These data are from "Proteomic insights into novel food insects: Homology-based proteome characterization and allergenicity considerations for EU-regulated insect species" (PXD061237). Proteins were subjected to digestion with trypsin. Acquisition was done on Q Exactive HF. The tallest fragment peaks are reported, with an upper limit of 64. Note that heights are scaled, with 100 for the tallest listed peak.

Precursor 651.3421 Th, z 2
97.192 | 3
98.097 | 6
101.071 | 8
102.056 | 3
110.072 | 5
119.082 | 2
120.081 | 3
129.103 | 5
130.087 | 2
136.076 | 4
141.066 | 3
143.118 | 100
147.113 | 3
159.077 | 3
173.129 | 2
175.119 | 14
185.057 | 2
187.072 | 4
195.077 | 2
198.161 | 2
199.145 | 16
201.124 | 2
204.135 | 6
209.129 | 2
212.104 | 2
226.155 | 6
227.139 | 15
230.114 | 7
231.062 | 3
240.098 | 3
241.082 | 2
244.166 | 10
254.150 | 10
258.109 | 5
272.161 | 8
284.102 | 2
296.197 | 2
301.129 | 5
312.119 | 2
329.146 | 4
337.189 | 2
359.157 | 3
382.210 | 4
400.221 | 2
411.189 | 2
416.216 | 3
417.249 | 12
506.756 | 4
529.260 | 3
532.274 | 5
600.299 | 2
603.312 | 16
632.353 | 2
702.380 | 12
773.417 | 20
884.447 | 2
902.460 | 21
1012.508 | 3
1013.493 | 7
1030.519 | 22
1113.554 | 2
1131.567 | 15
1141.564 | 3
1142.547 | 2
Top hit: [+57.0215]-LTQEAVADLER 0.80; alternatively something else 0.20
Neutral mass: 1300.670 Da
What each peak is: a1+ = 143.118; y9+ = 1030.519; y8+ = 902.460; y7+ = 773.417; y5+ = 603.312; y10+ = 1131.567; y1+ = 175.119; y3+ = 417.249; y6+ = 702.380; b2-H2O+ = 254.150; a2+ = 244.166; b2+ = 272.161; imm Q = 101.071; y9-NH3+ = 1013.493; internal-TQ = 230.114; internal-QE = 258.109; y4+ = 532.274; b3-H2O+ = 382.210; y9-H2O++ = 506.756; internal-AD = 187.072; internal-QEA = 329.146; internal-AD-CO = 159.077; imm E = 102.056; b4+ = 529.260; y9-H2O+ = 1012.508; internal-TQE = 359.157; internal-QE-H2O = 240.098; y10-H2O+ = 1113.554; b3+ = 400.221; y8-H2O+ = 884.447; internal-TQ-H2O = 212.104; b5+ = 600.299